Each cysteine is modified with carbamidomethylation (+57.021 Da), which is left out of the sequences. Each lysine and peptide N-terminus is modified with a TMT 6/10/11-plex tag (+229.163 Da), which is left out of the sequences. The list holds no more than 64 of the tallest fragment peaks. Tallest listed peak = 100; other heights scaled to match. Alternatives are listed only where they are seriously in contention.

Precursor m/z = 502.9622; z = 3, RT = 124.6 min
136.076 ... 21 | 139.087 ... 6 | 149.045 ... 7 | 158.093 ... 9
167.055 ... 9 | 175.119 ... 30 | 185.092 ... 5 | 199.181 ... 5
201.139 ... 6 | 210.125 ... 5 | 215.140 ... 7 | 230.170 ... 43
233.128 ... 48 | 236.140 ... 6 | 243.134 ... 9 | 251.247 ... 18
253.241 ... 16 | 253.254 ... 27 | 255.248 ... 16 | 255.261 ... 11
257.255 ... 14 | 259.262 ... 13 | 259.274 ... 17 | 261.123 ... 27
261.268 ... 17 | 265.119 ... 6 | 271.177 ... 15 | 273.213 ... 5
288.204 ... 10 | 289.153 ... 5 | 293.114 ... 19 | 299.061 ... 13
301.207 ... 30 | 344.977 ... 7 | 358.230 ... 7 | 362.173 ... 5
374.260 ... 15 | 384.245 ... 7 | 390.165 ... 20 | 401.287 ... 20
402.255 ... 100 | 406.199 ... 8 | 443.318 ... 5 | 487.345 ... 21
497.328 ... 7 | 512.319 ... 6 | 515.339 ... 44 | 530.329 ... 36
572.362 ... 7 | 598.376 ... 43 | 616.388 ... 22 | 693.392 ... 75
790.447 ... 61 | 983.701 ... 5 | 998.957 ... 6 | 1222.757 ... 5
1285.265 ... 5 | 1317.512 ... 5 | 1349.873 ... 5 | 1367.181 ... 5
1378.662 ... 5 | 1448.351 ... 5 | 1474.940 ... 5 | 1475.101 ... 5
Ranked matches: {"ATLTTPYEIIR": "99%"}
Formula: C66[13C]4H116N15[15N]O20
Precursor mass error: -0.6 ppm
Bond coverage: 10 of 10
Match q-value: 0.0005
Protein match: Vitellinogen open beta-sheet domain-containing protein (MGAL_10B011716, A0A8B6HL13)
Protein positions: 1913-1923
Organism: Mytilus galloprovincialis
Precursor neutral mass: 1505.865 Da
Stretches of unproven order: none
Identified fragments:
imm. Y 136.076
y1-NH3 158.093
y1 175.119
TL internal 215.140
intact tag 230.170
PY-CO internal 233.128
EI internal 243.134
PY internal 261.123
YE-CO internal 265.119
y2-NH3 271.177
a1 273.213
y2 288.204
YE internal 293.114
b1 301.207
TPY internal 362.173
a2 374.260
b2-H2O 384.245
PYE internal 390.165
y3 401.287
b2 402.255
YEI internal 406.199
a3 487.345
b3-H2O 497.328
y4-H2O 512.319
b3 515.339
y4 530.329
b4-H2O 598.376
b4 616.388
y5 693.392
y6 790.447

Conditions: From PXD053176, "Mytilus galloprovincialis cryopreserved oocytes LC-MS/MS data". The sample was prepared from Mytilus galloprovincialis. Protein extraction, acetone precipitation, TCEP reduction, iodoacetamide alkylation, trypsin digestion, TMT10plex labelling, multiplexing and pre-fractionation into 8 fractions; LC-ESI-MS/MS on an LTQ Orbitrap Elite. Protease: trypsin. The peptides were measured on LTQ Orbitrap Elite.